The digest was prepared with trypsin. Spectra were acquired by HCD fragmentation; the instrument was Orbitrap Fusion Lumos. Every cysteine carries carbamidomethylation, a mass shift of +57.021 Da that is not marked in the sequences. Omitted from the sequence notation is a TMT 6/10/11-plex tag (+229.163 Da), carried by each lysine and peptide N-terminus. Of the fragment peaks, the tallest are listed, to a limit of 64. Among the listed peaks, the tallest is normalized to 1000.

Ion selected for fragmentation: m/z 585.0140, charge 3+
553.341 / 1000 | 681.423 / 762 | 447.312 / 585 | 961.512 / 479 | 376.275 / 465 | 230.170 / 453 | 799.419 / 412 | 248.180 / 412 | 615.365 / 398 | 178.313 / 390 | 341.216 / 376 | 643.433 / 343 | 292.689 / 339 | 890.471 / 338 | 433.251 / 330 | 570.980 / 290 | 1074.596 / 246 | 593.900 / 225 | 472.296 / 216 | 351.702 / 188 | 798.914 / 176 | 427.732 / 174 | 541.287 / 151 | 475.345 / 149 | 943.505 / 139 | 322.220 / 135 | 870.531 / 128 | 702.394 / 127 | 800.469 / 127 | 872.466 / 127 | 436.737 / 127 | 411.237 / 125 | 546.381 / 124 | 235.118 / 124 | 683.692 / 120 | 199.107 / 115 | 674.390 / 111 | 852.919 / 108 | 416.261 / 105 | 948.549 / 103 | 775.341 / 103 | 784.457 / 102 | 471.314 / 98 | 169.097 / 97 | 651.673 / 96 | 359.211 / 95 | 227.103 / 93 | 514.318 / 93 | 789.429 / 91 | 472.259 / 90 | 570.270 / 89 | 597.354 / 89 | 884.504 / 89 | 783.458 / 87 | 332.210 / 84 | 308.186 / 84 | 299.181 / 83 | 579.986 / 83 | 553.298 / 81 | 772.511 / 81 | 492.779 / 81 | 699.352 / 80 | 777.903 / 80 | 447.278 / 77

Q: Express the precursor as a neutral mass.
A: The calculation (m/z − 1.00728) × 3 returns 1752.020 Da.

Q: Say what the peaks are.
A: y1 376.275; y2 475.345; y3 546.381; y4 643.433; y4++ 322.220; b3 514.318; b4 615.365; b6 783.458; b7 884.504; b4-H2O 597.354; tag ion 230.170

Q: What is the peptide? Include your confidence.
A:
1) QGVTPATPEPAVK	firm, 99%
Probably mixed in: GQSLSSTALPHAK (3+), giving y2 447.312; y4 681.423; b5 702.394; b6 789.429; b7 890.471; b8 961.512; b9 1074.596